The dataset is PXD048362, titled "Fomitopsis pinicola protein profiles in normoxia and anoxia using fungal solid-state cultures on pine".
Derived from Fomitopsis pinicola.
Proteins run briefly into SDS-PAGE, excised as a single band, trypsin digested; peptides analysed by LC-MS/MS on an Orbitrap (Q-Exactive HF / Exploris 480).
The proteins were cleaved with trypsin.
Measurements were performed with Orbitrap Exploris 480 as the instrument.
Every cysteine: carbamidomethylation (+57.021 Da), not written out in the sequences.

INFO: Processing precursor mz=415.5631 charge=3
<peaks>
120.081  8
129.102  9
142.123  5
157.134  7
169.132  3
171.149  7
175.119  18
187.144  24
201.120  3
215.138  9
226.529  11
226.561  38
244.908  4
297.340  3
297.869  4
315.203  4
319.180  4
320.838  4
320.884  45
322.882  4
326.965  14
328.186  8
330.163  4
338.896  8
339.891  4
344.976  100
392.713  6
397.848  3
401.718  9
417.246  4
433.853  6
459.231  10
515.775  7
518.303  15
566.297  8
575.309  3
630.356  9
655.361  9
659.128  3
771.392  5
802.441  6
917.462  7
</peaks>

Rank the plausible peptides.
LTLDFHTNKR
Confidence in the match: 0.99
Other contenders: none

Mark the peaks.
F immonium	120.081
y1+	175.119
a2+	187.144
b2+	215.138
y5-H2O++	319.180
y5++	328.186
int. TLD	330.163
y6-H2O++	392.713
y6++	401.718
y7++	459.231
y8++	515.775
y4+	518.303
y9++	566.297
y5+	655.361
y7+	917.462

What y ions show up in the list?
y1, y4, y5, y6, y7, y8 and y9.